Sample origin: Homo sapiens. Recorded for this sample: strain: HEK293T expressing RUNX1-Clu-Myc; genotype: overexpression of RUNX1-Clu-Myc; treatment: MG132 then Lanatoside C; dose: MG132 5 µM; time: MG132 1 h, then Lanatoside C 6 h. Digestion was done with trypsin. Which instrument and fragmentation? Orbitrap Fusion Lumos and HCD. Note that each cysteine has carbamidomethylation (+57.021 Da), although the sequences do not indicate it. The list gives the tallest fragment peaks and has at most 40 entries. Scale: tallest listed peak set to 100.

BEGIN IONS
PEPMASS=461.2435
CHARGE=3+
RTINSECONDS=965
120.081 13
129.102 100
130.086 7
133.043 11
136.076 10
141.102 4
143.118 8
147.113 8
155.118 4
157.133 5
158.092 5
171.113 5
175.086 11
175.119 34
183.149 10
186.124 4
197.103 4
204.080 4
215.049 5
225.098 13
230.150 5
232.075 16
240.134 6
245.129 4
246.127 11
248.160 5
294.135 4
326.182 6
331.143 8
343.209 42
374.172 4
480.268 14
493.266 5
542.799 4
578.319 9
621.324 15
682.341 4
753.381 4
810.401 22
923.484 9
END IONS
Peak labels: C(cam) immonium (133.043), b3-H2O++ (141.102), y1-NH3+ (158.092), y1+ (175.119), y3-NH3+ (326.182), int. VAC (331.143), y3+ (343.209), y4+ (480.268), y5+ (682.341), y6+ (753.381), y7+ (810.401), y8+ (923.484)
Possible peptides:
- KVACIGAW[+15.9949]HPAR | strong, 90%
Modifications: oxidation on W8
Molecular formula: C61H96N20O15S
Precursor error: +0.1 ppm
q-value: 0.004
Measured neutral mass: 1380.709 Da
Order not shown by the fragments: K1-C4, P10-A11